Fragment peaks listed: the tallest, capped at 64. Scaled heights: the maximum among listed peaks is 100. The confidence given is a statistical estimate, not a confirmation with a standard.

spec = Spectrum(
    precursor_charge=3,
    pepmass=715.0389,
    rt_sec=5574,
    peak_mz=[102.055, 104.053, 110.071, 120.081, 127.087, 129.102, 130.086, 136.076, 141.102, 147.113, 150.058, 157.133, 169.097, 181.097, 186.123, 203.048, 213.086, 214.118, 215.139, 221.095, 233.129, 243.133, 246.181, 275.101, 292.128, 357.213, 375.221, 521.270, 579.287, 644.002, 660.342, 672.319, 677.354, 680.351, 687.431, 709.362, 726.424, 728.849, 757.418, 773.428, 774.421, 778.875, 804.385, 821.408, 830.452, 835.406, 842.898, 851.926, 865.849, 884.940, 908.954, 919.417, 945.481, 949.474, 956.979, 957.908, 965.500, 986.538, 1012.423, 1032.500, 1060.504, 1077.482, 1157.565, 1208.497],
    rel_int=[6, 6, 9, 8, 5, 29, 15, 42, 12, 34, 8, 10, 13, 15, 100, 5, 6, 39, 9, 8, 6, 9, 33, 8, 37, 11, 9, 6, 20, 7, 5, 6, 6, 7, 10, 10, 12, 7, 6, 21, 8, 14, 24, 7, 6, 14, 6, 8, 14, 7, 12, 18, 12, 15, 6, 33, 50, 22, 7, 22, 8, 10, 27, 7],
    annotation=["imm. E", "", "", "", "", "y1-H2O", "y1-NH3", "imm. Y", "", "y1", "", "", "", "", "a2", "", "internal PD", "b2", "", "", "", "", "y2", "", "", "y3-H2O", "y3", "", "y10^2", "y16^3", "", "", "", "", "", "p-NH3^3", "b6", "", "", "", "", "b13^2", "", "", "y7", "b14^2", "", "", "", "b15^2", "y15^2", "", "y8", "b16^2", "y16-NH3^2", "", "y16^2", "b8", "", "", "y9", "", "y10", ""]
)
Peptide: NVIDRKPYPDDENLVEVK (almost certain)
Mods: none | Chemical formula: C94H151N25O32 | Mass error: -0.4 ppm | Bonds covered: 12 of 17 | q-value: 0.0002 | Neutral mass: 2142.095 Da | Termini: one end was not made by the enzyme

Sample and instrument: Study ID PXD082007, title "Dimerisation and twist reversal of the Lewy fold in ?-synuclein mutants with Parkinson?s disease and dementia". The biological material was derived from Homo sapiens. Conditions of this sample: material: brain; extract: sarkosyl-insoluble fraction; method: label-free LC-MS/MS, Q Exactive Plus. Digestion enzyme: trypsin. How were the ions fragmented? By HCD.